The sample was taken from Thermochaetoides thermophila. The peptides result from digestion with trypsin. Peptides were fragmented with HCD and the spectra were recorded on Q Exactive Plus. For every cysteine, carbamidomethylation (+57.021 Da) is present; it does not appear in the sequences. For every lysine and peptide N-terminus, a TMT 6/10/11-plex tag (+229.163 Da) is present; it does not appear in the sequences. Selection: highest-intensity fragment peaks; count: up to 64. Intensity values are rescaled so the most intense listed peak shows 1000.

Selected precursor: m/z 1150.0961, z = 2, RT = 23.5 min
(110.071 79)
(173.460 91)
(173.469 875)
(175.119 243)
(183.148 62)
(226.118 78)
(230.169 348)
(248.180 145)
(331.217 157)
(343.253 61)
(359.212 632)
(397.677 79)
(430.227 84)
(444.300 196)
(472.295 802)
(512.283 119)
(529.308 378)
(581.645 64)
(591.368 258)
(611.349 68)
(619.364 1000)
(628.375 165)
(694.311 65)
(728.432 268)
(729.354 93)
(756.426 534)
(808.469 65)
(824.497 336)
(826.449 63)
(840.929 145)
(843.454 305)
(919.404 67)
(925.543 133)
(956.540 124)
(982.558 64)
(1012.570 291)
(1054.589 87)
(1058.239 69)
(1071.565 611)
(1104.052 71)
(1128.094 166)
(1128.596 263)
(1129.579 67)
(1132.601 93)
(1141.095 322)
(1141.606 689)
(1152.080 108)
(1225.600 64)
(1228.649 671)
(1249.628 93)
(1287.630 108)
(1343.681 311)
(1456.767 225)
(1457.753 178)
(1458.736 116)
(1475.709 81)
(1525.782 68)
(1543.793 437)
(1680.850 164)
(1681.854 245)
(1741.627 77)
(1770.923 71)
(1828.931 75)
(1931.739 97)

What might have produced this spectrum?
ELFHSLDSESTPVVGPTVR (prob. 85%); alternatively ELFHSLDSESTPVVPGTVR (prob. 5%)
Two adjacent residues could be the other way round.

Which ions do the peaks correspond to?
619.364 b3, 472.295 b2, 1141.606 precursor-18(2+) isotope, 1228.649 y12, 359.212 b1, 1071.565 b7, 756.426 b4, 1543.793 y15, 529.308 y5, 230.169 intact tag, 824.497 y8, 1141.095 precursor-18(2+), 1343.681 y13, 843.454 b5, 1012.570 y10, 728.432 a4, 591.368 a3, 1681.854 y16 isotope, 175.119 y1, 1456.767 y14, 444.300 a2, 628.375 y6, 1680.850 y16, 331.217 a1, 840.929 y16(2+), 925.543 y9, 956.540 b6, 512.283 y5-17, 1287.630 b9, 729.354 b11-18(2+), 1475.709 b11, 110.071 imm. H, 1525.782 y15-18, 611.349 y6-17

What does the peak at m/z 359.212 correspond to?
At m/z 359.212: b1, corresponding to the first residue (E), charge 1+.